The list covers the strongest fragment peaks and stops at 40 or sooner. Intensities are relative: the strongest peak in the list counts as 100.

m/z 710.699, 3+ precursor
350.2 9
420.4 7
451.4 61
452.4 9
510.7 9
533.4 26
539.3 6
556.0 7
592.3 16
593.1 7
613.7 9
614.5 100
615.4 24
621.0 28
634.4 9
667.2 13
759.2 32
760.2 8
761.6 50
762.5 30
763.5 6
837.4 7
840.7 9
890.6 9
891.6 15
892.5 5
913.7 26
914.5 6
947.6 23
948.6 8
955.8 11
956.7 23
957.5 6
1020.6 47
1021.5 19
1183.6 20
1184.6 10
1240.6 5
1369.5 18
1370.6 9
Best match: (itraq8)-DITQEEYGEFYK(itraq8) (confidence 99%)
Peak labels: b1+ = 420.4; y1+ = 451.4; y1+ M+1 = 452.4; b6++ = 510.7; b2+ = 533.4; y6++ = 556.0; b7++ = 592.3; y2+ = 614.5; y2+ M+1 = 615.4; b3+ = 634.4; b10++ = 759.2; y3+ = 761.6; b11++ = 840.7; y4+ = 890.6; b5+ = 891.6; b5+ M+1 = 892.5; y5+ = 947.6; y5+ M+1 = 948.6; b6+ = 1020.6; b6+ M+1 = 1021.5; b7+ = 1183.6; b7+ M+1 = 1184.6; b8+ = 1240.6

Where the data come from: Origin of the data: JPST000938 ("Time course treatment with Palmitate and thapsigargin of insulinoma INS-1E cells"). Sample organism: Rattus rattus. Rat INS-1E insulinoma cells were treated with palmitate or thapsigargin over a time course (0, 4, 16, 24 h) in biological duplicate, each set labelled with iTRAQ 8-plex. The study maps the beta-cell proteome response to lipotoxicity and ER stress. The sample: material: INS-1E insulinoma cells; strain: INS-1E. The protein sample was treated with trypsin for digestion. Measured on LTQ Orbitrap Velos (CID). Fragment tolerance: 0.5 m/z.